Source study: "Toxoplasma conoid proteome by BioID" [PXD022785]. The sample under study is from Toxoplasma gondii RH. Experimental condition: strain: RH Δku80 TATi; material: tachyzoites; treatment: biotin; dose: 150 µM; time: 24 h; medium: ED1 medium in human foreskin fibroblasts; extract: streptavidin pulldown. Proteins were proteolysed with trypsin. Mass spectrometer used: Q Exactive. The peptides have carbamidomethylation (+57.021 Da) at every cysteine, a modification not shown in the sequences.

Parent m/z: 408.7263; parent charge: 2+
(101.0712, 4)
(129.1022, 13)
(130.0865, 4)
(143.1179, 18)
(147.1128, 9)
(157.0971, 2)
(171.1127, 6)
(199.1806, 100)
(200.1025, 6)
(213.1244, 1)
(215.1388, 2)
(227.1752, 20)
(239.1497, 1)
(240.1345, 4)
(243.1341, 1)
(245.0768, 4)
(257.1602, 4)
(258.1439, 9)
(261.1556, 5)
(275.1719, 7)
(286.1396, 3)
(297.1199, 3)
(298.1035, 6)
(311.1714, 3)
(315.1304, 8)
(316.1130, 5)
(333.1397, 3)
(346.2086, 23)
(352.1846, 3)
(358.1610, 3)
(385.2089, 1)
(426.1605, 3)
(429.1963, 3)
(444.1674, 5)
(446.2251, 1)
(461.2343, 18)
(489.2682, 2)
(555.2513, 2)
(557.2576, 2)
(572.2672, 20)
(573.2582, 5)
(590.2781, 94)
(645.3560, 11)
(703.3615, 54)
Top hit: LLEDAQK
Estimated confidence: very high
Also possible: none close
Chemical formula: C35H61N9O13 | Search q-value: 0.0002 | Protein match: Uncharacterized protein (BN1205_097440, B9PIK4) | Location: 177-183 | Measured neutral mass: 815.438 Da
Fragment annotation: 147.1128 = y(1), 275.1719 = y(2), 346.2086 = y(3), 461.2343 = y(4), 590.2781 = y(5), 703.3615 = y(6), 352.1846 = y(6)^2, 227.1752 = b(2), 129.1022 = y(1)-H2O, 130.0865 = y(1)-NH3, 257.1602 = y(2)-H2O, 258.1439 = y(2)-NH3, 572.2672 = y(5)-H2O, 199.1806 = a(2), 200.1025 = AQ internal, 215.1388 = LE-CO internal, 243.1341 = LE internal, 245.0768 = ED internal, 298.1035 = EDA-H2O internal, 315.1304 = DAQ internal, 316.1130 = EDA internal, 358.1610 = LED internal, 429.1963 = LEDA internal, 101.0712 = Imm-Q